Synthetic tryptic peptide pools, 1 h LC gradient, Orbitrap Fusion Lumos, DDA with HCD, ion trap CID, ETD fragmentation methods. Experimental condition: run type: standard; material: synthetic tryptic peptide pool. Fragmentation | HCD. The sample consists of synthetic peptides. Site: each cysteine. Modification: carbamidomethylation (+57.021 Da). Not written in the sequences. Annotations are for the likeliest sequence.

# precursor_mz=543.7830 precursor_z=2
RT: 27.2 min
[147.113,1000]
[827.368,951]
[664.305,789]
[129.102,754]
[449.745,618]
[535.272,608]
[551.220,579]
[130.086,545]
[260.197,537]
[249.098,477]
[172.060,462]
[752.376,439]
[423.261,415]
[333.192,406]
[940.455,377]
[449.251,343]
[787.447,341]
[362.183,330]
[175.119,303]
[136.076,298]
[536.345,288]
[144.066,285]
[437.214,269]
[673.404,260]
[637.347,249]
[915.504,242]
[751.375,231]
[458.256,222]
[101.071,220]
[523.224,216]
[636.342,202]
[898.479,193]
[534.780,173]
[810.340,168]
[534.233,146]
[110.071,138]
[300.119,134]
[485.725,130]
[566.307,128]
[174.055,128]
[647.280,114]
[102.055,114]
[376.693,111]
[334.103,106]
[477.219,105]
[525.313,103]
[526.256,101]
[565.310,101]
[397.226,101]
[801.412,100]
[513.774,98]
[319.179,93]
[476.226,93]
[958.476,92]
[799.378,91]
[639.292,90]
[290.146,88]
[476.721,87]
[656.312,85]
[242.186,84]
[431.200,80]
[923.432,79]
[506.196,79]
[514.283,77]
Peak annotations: [(147.11, "y1 +K"), (260.20, "y2 +L"), (423.26, "y3 +Y"), (536.35, "y4 +L"), (673.40, "y5 +H"), (787.45, "y6 +N"), (915.50, "y7 +Q"), (458.26, "y7²⁺"), (172.06, "b1 +[+42.0106]-E"), (300.12, "b2 +Q"), (551.22, "b4 +NH"), (664.31, "b5 +L"), (827.37, "b6 +Y"), (940.46, "b7 +L"), (129.10, "y1-H2O"), (130.09, "y1-NH3"), (242.19, "y2-H2O"), (898.48, "y7-NH3"), (449.75, "y7-NH3²⁺"), (647.28, "b5-NH3"), (810.34, "b6-NH3"), (923.43, "b7-NH3"), (144.07, "a1"), (523.22, "a4"), (799.38, "a6"), (534.78, "prec-H2O²⁺"), (535.27, "prec-NH3²⁺"), (101.07, "immonium Q"), (102.06, "immonium E"), (110.07, "immonium H"), (136.08, "immonium Y")]
Matches:
1. [+42.0106]-EQNHLYLK	90%
PTMs: acetylation on the N-terminus; Chemical formula: C49H75N13O15; Monoisotopic mass: 1085.5506 Da; Cleavages seen: 7 of 7; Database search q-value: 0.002; Order not fixed by the main ion series: none